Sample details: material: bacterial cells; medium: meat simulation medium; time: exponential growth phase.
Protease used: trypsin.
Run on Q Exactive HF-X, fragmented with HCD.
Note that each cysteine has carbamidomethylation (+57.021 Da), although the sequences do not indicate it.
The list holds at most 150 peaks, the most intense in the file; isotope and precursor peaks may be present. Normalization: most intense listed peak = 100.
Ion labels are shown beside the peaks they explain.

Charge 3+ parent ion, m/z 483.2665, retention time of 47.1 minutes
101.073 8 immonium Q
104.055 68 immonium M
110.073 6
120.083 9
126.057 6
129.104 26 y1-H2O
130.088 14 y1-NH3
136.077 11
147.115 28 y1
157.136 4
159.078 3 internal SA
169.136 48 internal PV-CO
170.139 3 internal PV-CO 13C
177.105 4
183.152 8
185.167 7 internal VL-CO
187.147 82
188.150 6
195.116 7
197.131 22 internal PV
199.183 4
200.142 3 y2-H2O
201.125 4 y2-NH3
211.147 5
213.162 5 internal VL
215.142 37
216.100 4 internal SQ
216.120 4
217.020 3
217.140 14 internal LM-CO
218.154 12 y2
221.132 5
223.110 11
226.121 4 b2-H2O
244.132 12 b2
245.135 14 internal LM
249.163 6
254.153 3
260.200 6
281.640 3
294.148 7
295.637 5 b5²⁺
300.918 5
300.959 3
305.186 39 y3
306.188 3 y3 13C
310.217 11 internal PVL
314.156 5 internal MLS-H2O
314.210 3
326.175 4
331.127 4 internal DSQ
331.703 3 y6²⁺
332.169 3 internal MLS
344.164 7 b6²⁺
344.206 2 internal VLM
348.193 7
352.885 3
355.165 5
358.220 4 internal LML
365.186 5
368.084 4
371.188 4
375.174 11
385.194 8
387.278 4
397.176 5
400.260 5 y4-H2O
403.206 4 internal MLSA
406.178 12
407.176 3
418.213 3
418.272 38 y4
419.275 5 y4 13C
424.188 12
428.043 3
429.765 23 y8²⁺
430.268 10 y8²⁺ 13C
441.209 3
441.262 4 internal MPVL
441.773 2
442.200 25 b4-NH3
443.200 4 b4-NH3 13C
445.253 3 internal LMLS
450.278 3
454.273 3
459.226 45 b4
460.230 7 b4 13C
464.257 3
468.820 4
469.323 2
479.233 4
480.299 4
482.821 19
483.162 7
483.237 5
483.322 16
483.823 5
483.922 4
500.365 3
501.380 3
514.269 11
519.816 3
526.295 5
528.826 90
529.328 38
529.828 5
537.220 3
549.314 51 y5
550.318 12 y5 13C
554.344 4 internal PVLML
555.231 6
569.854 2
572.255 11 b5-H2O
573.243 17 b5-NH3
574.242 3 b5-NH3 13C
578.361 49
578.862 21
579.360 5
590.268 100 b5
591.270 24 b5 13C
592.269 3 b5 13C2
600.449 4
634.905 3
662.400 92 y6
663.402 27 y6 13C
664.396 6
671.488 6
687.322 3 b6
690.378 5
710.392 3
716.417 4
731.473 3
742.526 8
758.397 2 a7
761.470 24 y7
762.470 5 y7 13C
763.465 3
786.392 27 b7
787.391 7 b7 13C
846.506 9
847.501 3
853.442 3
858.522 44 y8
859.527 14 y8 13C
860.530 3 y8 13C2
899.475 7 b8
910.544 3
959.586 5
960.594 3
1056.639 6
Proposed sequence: KDSQMPVLMLSAK, probability 0.99
Formula: C62H110N16O19S2
Calculated monoisotopic mass: 1446.7575 Da
Precursor error: +13.9 ppm
Intensity explained: 58%
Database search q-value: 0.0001
Measured neutral mass: 1446.778 Da
Residues whose order the peaks leave open: K1-D2, S3-Q4